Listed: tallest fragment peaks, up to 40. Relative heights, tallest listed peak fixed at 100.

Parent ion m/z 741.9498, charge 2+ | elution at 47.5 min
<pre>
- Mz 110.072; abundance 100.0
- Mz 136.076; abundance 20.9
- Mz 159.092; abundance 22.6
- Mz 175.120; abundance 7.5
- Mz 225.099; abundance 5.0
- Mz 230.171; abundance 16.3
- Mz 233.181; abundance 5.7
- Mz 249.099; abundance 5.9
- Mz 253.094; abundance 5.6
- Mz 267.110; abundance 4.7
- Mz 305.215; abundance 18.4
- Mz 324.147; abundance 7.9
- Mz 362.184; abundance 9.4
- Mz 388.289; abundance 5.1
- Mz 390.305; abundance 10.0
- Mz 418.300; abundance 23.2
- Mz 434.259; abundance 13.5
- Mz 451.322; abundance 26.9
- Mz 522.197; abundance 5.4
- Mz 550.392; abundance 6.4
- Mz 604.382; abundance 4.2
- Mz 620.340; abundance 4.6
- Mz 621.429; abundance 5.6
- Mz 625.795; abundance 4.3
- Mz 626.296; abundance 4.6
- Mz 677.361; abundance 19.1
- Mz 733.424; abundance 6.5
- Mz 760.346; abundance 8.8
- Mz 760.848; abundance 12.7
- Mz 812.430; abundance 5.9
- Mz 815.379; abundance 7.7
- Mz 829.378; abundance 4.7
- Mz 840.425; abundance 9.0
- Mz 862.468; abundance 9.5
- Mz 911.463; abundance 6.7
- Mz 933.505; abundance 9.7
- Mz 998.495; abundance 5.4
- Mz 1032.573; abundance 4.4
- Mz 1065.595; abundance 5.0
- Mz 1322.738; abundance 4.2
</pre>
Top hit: [TMTpro]-LWEEAVK[TMTpro] [0.99]
PTMs: a TMTpro tag on the N-terminus and a TMTpro tag on K7
Monoisotopic mass: 1481.8739 Da
Precursor mass error: +7.5 ppm
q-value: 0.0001
Order not shown by the fragments: none
Annotated peaks:
451.322,y1
550.392,y2
621.429,y3
1065.595,y6
418.300,b1
604.382,b2
733.424,b3
862.468,b4
933.505,b5
1032.573,b6
390.305,a1
159.092,W immonium
305.215,whole tag

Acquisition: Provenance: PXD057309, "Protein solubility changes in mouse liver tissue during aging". The sample comes from Mus musculus. Conditions of this sample: run type: fraction series; material: liver; fraction: 48. Protease: trypsin. Acquisition details: instrument Orbitrap Exploris 480, fragmentation HCD.